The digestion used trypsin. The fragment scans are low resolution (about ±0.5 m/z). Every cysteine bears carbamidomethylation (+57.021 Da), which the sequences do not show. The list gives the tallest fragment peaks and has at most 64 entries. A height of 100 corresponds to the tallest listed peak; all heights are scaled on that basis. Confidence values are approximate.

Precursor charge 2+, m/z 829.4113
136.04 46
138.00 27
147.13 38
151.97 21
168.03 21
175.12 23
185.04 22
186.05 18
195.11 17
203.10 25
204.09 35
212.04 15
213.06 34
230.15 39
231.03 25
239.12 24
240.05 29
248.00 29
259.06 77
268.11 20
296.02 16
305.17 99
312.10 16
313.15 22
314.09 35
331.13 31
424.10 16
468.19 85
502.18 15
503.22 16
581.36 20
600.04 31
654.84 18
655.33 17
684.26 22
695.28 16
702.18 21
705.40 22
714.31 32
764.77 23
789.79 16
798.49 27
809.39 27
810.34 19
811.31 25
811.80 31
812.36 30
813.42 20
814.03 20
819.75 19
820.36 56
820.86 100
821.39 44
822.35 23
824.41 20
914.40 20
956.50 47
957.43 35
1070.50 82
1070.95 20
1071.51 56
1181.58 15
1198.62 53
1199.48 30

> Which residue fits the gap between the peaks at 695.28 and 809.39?
That is a gap of 114.11, so it matches asparagine (N) (residue mass 114.04).

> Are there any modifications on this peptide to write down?
No reportable modification.

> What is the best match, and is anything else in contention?
ETTQKNFNNLYGTK (99%)

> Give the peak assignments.
precursor-H2O++ at 820.86 | y3 at 305.17 | y4 at 468.19 | y9 at 1070.50 | y10 at 1198.62 | y8 at 956.50 | immonium Y at 136.04 | y2-H2O at 230.15 | y1 at 147.13 | y8 isotope at 957.43 | b3-H2O at 314.09 | b2-H2O at 213.06 | y12++ at 714.31 | y10++ at 600.04 | y10 isotope at 1199.48 | y7 at 809.39 | a2 at 203.10 | b6-H2O at 684.26 | y5 at 581.36 | y6 at 695.28 | y10-NH3 at 1181.58

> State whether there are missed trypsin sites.
1; cleavage was missed after K5.

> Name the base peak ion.
m/z 820.86 is identified as precursor-H2O++, representing the whole peptide after loss of water.

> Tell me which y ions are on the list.
y1, y3, y4, y5, y6, y7, y8, y9, y10 and y12.